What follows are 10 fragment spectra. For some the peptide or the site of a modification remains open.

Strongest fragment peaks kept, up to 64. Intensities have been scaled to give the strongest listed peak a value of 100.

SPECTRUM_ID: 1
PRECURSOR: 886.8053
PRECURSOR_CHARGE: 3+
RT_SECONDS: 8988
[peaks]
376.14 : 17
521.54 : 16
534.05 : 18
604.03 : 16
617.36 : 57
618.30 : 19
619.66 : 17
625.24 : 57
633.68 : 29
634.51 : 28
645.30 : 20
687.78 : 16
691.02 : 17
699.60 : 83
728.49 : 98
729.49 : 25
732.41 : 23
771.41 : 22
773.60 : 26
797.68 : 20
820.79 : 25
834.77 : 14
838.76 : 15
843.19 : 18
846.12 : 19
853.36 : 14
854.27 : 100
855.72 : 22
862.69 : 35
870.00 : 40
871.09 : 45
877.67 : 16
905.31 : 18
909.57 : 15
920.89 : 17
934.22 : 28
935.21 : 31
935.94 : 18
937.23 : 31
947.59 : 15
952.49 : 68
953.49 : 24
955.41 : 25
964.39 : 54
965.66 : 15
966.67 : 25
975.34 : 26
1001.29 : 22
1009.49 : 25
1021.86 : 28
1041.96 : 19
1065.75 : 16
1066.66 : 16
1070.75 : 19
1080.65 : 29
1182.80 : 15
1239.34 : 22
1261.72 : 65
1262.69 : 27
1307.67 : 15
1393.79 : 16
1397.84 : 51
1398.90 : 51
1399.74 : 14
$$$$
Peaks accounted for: [(617.36, "y5"), (732.41, "y6 +D"), (952.49, "y8 +GY"), (1261.72, "y11 +PVL"), (728.49, "b5"), (1066.66, "b9"), (1397.84, "b12 +SLM"), (699.60, "b12²⁺"), (797.68, "b14²⁺ +PV"), (854.27, "b15²⁺ +L"), (964.39, "b17²⁺ +GY"), (1021.86, "b18²⁺ +D"), (1182.80, "b21²⁺ +PPQ"), (1239.34, "b22²⁺ +L"), (618.30, "y5 13C"), (729.49, "b5 13C"), (953.49, "y8 13C"), (1262.69, "y11 13C"), (1398.90, "b12 13C")]
Sequence: (tmt)-GLLSQPGPSSLMPVLGYDPPQLY
Probability correct: 90%
Close rivals: none found
Calculated monoisotopic mass: 2657.3978 Da
Error: -1.4 ppm
Organism: Homo sapiens
Cleavage: one end was not made by the enzyme
Order taken from the database: G1-Q5, P6-S9, S10-M12, P13-V14, G16-Y17, P19-Q21

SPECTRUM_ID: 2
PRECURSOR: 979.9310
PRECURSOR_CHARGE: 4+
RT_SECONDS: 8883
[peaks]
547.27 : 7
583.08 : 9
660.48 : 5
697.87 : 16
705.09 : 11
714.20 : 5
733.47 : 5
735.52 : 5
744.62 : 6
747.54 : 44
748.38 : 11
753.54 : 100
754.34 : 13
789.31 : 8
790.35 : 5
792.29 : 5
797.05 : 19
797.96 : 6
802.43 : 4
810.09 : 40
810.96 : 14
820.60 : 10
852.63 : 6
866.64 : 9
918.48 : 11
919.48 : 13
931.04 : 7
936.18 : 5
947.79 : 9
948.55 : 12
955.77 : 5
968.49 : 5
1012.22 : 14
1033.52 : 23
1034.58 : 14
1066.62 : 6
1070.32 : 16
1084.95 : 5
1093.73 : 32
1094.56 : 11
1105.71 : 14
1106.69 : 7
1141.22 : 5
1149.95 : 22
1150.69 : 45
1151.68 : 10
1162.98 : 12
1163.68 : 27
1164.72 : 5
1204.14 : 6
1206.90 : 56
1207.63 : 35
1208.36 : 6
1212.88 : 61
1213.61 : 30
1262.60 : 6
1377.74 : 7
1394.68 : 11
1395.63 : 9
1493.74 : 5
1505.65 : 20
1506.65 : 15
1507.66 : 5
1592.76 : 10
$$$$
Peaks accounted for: [(547.27, "y5"), (714.20, "y6 +S(ph)"), (948.55, "y8 +FS"), (705.09, "y12²⁺"), (1505.65, "y13 +P"), (753.54, "y13²⁺"), (810.09, "y14²⁺ +I"), (866.64, "y15²⁺ +L"), (1070.32, "y18²⁺ +DEY"), (1105.71, "y19²⁺ +A"), (1162.98, "y20²⁺ +D"), (1212.88, "y21²⁺ +V"), (660.48, "b4"), (789.31, "b5 +E"), (918.48, "b6 +E"), (1033.52, "b7 +D"), (583.08, "b8²⁺ +M"), (1394.68, "b10 +DD"), (697.87, "b10²⁺"), (1493.74, "b11 +V"), (747.54, "b11²⁺"), (1592.76, "b12 +V"), (797.05, "b12²⁺"), (1012.22, "b16²⁺"), (1093.73, "b17²⁺ +Y"), (1149.95, "b18²⁺ +L"), (1206.90, "b19²⁺ +I"), (1141.22, "b18-H2O²⁺"), (947.79, "y16²⁺ or b15²⁺"), (790.35, "b5 13C"), (1034.58, "b7 13C"), (1395.63, "b10 13C"), (1506.65, "y13 13C")]
Sequence: (tmt)-ALMDEEDMDDVVDADEYLIPQQGFFSS(ph)PSTSR
Probability correct: 90%
Close rivals: none found
Calculated monoisotopic mass: 3915.6947 Da
Error: +0.1 ppm
Organism: Homo sapiens
Order taken from the database: A1-D4, D15-E16, Q21-F24, F25-S26, P28-R32

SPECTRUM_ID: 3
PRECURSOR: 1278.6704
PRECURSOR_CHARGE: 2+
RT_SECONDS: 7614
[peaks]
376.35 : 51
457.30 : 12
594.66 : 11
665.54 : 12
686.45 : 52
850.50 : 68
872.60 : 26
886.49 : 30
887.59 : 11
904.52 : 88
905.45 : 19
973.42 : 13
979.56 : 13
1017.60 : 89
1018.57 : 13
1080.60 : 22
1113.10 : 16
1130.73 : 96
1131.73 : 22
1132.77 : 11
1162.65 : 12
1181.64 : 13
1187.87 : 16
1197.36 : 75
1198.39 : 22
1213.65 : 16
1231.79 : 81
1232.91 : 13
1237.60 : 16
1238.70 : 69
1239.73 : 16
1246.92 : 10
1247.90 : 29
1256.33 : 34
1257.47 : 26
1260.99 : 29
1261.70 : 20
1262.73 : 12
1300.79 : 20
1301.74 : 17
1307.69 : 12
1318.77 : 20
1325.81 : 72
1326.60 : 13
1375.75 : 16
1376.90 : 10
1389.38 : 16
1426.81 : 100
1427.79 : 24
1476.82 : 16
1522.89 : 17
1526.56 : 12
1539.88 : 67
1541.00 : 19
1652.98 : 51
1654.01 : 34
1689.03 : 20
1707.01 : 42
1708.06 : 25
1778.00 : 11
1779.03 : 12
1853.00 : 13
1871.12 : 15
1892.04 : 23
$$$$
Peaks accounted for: [(376.35, "y1 +K(tmt)"), (665.54, "y3 +C(cam)Q(deam)"), (1238.70, "y8"), (1325.81, "y9 +S"), (1539.88, "y11 +TL"), (1652.98, "y12 +L"), (904.52, "b6"), (1017.60, "b7 +L"), (1231.79, "b9 +TL"), (1318.77, "b10 +S"), (1892.04, "b15"), (1307.69, "y9-H2O"), (1522.89, "y11-NH3"), (886.49, "b6-H2O"), (1300.79, "b10-H2O"), (905.45, "b6 13C"), (1018.57, "b7 13C"), (1232.91, "b9 13C"), (1239.73, "y8 13C"), (1541.00, "y11 13C"), (1654.01, "y12 13C")]
Sequence: (tmt)-RGSWSTLTLSHAHEVC(cam)Q(deam)K(tmt)
Probability correct: 70%
Close rivals: none found

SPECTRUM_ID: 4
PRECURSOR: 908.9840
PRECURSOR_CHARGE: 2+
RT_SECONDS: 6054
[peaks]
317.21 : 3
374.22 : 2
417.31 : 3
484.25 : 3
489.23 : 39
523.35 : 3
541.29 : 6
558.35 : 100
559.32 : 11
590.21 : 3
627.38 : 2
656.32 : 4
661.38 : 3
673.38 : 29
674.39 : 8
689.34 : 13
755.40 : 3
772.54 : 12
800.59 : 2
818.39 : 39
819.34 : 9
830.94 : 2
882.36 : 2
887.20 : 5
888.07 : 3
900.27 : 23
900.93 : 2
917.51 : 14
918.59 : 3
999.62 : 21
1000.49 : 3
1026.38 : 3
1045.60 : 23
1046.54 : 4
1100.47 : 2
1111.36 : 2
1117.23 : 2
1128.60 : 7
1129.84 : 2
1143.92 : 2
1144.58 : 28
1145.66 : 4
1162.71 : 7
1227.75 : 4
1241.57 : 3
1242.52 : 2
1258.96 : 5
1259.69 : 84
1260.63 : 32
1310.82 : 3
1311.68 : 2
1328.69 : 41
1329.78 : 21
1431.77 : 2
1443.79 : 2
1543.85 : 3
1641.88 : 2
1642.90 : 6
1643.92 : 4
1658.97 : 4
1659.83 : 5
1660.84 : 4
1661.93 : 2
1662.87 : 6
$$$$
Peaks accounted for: [(558.35, "y5"), (673.38, "y6 +N(deam)"), (772.54, "y7 +V"), (999.62, "y9 +VQ"), (1128.60, "y10 +E"), (1227.75, "y11 +V"), (1328.69, "y12 +T"), (1443.79, "y13 +D"), (317.21, "b1 +(tmt)-S"), (374.22, "b2 +G"), (489.23, "b3 +D"), (590.21, "b4 +T"), (689.34, "b5 +V"), (818.39, "b6 +E"), (917.51, "b7 +V"), (1045.60, "b8 +Q"), (1144.58, "b9 +V"), (1259.69, "b10 +N(deam)"), (1543.85, "b13 +GNL"), (1642.90, "b14 +V"), (484.25, "y4-NH3"), (541.29, "y5-NH3"), (656.32, "y6-NH3"), (755.40, "y7-NH3"), (1310.82, "y12-H2O"), (1241.57, "b10-H2O"), (661.38, "a5"), (900.27, "precursor-H2O²⁺"), (559.32, "y5 13C"), (674.39, "y6 13C"), (819.34, "b6 13C"), (918.59, "b7 13C"), (1000.49, "y9 13C"), (1046.54, "b8 13C"), (1145.66, "b9 13C"), (1242.52, "b10-H2O 13C"), (1260.63, "b10 13C"), (1329.78, "y12 13C"), (1643.92, "b14 13C")]
Sequence: (tmt)-SGDTVEVQVN(deam)GNLVR
Probability correct: 99%
Close rivals: none found
Calculated monoisotopic mass: 1815.9529 Da
Error: +0.3 ppm
Organism: Homo sapiens
Order taken from the database: G11-L13

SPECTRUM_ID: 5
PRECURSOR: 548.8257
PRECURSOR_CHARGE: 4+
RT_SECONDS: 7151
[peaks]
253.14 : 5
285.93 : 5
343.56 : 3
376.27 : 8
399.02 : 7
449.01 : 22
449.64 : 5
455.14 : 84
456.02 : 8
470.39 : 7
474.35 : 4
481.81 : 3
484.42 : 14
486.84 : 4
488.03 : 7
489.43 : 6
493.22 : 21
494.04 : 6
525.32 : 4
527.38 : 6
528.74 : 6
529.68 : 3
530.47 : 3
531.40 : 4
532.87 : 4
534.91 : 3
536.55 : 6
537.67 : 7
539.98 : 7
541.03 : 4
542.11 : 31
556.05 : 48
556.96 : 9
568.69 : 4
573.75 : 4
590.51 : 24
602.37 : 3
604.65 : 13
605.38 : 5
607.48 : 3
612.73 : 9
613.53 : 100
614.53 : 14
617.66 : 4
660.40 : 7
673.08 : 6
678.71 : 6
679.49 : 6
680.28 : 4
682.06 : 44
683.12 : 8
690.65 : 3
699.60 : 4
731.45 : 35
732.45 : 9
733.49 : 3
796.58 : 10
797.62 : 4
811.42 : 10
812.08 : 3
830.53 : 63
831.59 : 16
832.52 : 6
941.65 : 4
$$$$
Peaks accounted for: [(376.27, "y1 +K(tmt)"), (489.43, "y2 +I"), (602.37, "y3 +L"), (699.60, "y4 +P"), (796.58, "y5 +P"), (527.38, "y7²⁺ +TR"), (556.05, "y8²⁺ +G"), (613.53, "y9²⁺ +N(deam)"), (682.06, "y10²⁺ +H"), (455.14, "y10³⁺"), (474.35, "b2 +(tmt)-IM"), (660.40, "b3 +W"), (830.53, "b5 +AV"), (484.42, "b6²⁺ +H"), (542.11, "b7²⁺ +N(deam)"), (731.45, "b4 or y11²⁺"), (797.62, "y5 13C"), (831.59, "b5 13C")]
Sequence: (tmt)-IMWAVHN(deam)GTRPPLIK(tmt)
Probability correct: 98%
Close rivals: none found
Calculated monoisotopic mass: 2191.2705 Da
Error: +1.4 ppm
Organism: Homo sapiens
Order taken from the database: I1-M2, A4-V5, T9-R10

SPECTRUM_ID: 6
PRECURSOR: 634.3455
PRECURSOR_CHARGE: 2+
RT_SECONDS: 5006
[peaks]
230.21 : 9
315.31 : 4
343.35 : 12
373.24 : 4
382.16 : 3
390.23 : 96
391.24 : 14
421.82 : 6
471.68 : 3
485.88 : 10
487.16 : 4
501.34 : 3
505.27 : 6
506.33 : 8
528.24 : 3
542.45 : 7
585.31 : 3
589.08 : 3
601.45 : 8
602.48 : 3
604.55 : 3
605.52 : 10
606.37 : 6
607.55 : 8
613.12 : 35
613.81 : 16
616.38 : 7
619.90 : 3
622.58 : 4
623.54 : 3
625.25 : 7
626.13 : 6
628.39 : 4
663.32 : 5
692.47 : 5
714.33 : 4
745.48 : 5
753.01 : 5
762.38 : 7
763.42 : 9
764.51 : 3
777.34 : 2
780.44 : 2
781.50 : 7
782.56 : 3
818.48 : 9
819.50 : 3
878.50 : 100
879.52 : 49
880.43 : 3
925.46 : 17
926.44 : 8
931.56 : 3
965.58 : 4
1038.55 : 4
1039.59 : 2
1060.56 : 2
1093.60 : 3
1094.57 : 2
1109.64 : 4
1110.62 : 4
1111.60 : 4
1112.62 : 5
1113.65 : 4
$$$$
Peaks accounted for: [(390.23, "y4"), (505.27, "y5 +N(deam)"), (663.32, "y7 +SA"), (762.38, "y8 +V"), (925.46, "y9 +Y"), (343.35, "b1 +(tmt)-I"), (506.33, "b2 +Y"), (605.52, "b3 +V"), (692.47, "b4 +S"), (763.42, "b5 +A"), (878.50, "b6 +N(deam)"), (965.58, "b7 +S"), (1093.60, "b9 +GA"), (487.16, "y5-H2O"), (745.48, "b5-H2O"), (315.31, "a1"), (391.24, "y4 13C"), (764.51, "b5 13C"), (879.52, "b6 13C"), (926.44, "y9 13C"), (1094.57, "b9 13C")]
Sequence: (tmt)-IYVSAN(deam)SGAR
Probability correct: 99%
Close rivals: none found
Calculated monoisotopic mass: 1266.6771 Da
Error: -0.5 ppm
Organism: Homo sapiens
Order taken from the database: G8-A9

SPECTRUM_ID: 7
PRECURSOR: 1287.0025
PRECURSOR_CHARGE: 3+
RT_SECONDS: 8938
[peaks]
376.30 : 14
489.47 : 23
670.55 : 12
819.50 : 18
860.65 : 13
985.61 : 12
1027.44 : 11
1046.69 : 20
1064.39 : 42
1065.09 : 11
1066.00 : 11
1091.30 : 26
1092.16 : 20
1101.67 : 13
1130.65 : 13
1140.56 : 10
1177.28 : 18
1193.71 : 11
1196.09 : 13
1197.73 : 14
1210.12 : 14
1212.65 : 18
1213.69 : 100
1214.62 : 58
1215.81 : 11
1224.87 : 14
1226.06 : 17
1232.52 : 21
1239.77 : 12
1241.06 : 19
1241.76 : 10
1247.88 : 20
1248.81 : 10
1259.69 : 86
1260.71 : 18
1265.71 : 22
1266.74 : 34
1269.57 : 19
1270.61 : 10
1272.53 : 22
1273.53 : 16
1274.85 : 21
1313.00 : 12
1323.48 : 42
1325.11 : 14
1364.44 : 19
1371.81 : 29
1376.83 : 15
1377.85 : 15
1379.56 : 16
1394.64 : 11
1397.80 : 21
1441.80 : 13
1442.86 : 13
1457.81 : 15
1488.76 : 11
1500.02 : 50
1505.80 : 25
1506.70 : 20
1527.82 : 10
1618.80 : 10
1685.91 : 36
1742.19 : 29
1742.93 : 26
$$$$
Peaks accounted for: [(376.30, "y1 +K(tmt)"), (489.47, "y2 +L"), (860.65, "y5 +EEI"), (1046.69, "y6 +W"), (1376.83, "y9 +DSQ"), (1505.80, "y10 +E"), (1618.80, "y11 +I"), (1274.85, "y19²⁺"), (1323.48, "y20²⁺ +P"), (670.55, "b4"), (985.61, "b7 +GEE"), (1213.69, "b9 +DL"), (1397.80, "b11 +PS"), (1064.39, "b17²⁺"), (1177.28, "b19²⁺ +LI"), (1241.76, "b20²⁺ +E"), (1500.02, "b24²⁺"), (1742.19, "b28²⁺"), (1488.76, "y10-NH3"), (1265.71, "y19-H2O²⁺"), (1214.62, "b9 13C"), (1377.85, "y9 13C"), (1506.70, "y10 13C")]
Sequence: (tmt)-LTIIGEEDLPSEEVDQELIEDSQWEEILK(tmt) isolated at M+1
Probability correct: 95%
Close rivals: none found
Calculated monoisotopic mass: 3856.9763 Da
Organism: Homo sapiens
Order taken from the database: L1-I4, G5-E7, D8-L9, E12-E17, D21-Q23, E25-I27

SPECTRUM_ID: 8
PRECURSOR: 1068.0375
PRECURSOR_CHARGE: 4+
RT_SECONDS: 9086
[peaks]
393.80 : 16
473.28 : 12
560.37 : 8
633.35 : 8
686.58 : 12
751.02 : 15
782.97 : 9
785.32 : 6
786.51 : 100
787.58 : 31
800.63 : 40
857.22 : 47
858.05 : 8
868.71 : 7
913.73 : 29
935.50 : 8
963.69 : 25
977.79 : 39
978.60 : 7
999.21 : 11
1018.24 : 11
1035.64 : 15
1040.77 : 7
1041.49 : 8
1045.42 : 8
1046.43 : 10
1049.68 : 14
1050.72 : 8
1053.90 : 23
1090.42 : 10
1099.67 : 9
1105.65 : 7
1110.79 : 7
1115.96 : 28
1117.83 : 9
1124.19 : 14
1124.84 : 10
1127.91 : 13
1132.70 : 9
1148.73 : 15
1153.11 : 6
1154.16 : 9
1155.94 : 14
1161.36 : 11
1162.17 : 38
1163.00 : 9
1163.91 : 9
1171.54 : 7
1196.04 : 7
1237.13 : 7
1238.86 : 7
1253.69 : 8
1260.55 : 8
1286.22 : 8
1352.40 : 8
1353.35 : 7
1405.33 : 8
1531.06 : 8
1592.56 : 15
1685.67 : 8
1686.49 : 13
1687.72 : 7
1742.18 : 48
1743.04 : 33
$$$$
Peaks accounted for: [(473.28, "y2 +PK(tmt)"), (560.37, "y3 +S"), (786.51, "y5 +PE"), (393.80, "y5²⁺"), (686.58, "b10²⁺"), (751.02, "b11²⁺ +E"), (800.63, "b12²⁺ +V"), (857.22, "b13²⁺ +I"), (1196.04, "b18²⁺"), (1260.55, "b19²⁺ +E"), (1405.33, "b21²⁺ +C(cam)E"), (1685.67, "b26²⁺"), (1742.18, "b27²⁺ +I"), (913.73, "b6 or b14²⁺"), (787.58, "y5 13C")]
Sequence: (tmt)-IRPLGFTEEVEVILQ(deam)YIC(cam)EC(cam)EC(cam)QSEGIPESPK(tmt)
Probability correct: 60%
Close rivals: (tmt)-IRPLGFTEEVEVILQYIC(cam)EC(cam)EC(cam)QSEGIPESPK(tmt) isolated at M+1 (30%)
Organism: Homo sapiens

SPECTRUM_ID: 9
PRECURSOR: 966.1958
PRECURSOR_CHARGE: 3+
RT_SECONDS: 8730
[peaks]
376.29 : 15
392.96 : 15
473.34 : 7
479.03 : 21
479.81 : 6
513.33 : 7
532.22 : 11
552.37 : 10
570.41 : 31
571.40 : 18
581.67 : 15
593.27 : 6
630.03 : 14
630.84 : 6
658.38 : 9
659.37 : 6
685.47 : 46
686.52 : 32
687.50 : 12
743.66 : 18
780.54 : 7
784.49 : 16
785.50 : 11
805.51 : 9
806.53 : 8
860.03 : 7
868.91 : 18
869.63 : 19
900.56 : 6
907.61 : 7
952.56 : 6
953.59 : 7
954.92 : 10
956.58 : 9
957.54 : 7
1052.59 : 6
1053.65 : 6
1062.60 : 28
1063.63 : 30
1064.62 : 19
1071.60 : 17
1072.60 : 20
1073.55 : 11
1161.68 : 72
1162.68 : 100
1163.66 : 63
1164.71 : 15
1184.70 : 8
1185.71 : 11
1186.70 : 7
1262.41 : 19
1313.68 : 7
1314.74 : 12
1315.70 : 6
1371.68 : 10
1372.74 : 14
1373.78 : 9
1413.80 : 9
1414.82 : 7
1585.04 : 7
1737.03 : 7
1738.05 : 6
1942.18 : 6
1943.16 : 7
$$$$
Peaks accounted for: [(376.29, "y1 +K(tmt)"), (513.33, "y2 +H"), (570.41, "y3 +G"), (685.47, "y4 +N(deam)"), (784.49, "y5 +V"), (392.96, "y5²⁺"), (956.58, "y7 +GD"), (479.03, "y7²⁺"), (1071.60, "y8 +D"), (1184.70, "y9 +L"), (1313.68, "y10 +E"), (868.91, "y14²⁺"), (658.38, "b4"), (805.51, "b5 +F"), (1062.60, "b8 +TGV"), (1161.68, "b9 +V"), (630.03, "b10²⁺ +P"), (1371.68, "b11 +I"), (552.37, "y3-H2O")]
Sequence: (tmt)-GEELFTGVVPILVELDGDVN(deam)GHK(tmt)
Probability correct: 98%
Close rivals: none found
Calculated monoisotopic mass: 2895.5635 Da
Error: +0.7 ppm
Organism: Aequorea victoria
Order taken from the database: G1-L4, T6-V8, L12-V13, G17-D18

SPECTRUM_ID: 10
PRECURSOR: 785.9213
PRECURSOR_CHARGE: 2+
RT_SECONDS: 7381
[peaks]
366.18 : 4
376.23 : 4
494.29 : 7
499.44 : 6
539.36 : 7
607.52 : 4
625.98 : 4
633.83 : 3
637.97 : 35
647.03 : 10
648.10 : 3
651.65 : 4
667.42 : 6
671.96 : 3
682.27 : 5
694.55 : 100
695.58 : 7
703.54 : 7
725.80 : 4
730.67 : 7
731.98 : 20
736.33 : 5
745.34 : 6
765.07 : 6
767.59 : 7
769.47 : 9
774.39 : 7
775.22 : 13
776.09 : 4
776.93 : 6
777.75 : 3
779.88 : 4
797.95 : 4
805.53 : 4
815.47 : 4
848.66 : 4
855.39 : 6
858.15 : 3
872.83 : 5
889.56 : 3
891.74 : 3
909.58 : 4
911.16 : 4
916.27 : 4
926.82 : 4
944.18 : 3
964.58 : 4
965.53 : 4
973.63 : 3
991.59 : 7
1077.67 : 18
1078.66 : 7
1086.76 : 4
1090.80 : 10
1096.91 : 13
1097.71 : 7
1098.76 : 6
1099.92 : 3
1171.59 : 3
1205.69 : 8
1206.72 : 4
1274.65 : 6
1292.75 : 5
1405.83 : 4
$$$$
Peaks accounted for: [(366.18, "y3 +SIM(ox)"), (494.29, "y4 +Q"), (607.52, "y5 +I"), (909.58, "y8 +SNT"), (1171.59, "y10 +VY"), (499.44, "b3 +(tmt)-AVV"), (964.58, "b7"), (1077.67, "b8 +I"), (1205.69, "b9 +Q"), (1292.75, "b10 +S"), (1405.83, "b11 +I"), (1274.65, "b10-H2O"), (1078.66, "b8 13C"), (1206.72, "b9 13C")]
Sequence: (tmt)-AVVYSNTIQSIM(ox)
Probability correct: 90%
Close rivals: none found
Calculated monoisotopic mass: 1569.8275 Da
Error: +0.3 ppm
Organism: Homo sapiens
Cleavage: one end was not made by the enzyme
Order taken from the database: A1-V2, S5-T7

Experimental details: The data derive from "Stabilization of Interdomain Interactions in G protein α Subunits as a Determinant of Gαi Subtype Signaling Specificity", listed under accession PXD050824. Source species: Homo sapiens. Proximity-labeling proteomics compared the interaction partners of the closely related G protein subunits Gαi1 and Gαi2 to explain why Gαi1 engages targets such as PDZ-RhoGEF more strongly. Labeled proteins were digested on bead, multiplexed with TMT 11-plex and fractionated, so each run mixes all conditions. On-bead tryptic digestion of proximity-labeled proteins, TMT 11-plex labeling, high-pH reversed-phase fractionation into eight fractions; nanoLC C18 50 cm, Orbitrap Fusion with multinotch SPS-MS3 quantitation. enzyme=trypsin. Tandem mass spectra were obtained on Orbitrap Fusion by means of CID fragmentation. Expect fragment mass errors of up to 0.5 m/z.